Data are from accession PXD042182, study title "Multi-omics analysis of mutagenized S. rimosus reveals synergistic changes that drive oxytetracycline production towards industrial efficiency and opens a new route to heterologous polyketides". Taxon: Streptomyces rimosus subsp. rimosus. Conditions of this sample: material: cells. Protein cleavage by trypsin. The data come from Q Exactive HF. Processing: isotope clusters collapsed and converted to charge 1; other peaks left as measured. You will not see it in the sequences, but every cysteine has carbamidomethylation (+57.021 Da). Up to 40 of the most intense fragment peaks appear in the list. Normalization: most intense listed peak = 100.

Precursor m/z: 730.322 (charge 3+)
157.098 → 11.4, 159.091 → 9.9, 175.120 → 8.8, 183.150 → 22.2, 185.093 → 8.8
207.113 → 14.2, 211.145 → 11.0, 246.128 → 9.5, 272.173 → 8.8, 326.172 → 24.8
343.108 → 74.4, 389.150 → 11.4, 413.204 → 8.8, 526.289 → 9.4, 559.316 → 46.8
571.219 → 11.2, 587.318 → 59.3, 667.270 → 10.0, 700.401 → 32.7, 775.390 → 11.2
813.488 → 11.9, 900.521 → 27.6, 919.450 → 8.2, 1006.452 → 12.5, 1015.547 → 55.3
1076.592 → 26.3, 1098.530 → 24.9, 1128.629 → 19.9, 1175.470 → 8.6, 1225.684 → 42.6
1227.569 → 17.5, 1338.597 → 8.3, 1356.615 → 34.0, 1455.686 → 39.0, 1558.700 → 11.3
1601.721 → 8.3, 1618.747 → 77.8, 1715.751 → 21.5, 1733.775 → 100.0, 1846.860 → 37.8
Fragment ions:
- 159.091: W immonium
- 175.120: y1
- 272.173: y2
- 343.108: b3
- 389.150: int(CLD)
- 559.316: y4
- 571.219: b5
- 775.390: y6
- 1098.530: y8
- 1227.569: y9
- 1338.597: y10-H2O
- 1356.615: y10
- 1455.686: y11
- 1601.721: y12-NH3
- 1618.747: y12
- 1715.751: y13-H2O
- 1733.775: y13
- 1846.860: y14
Match: (pyro)-QACLDYVEEHWTDMRPR
Probability correct: 99%
Elemental formula: C94H137N27O30S2
Calculated mass: 2187.9466 Da
Backbone bonds with an ion: 11 of 16
Precursor neutral mass: 2187.944 Da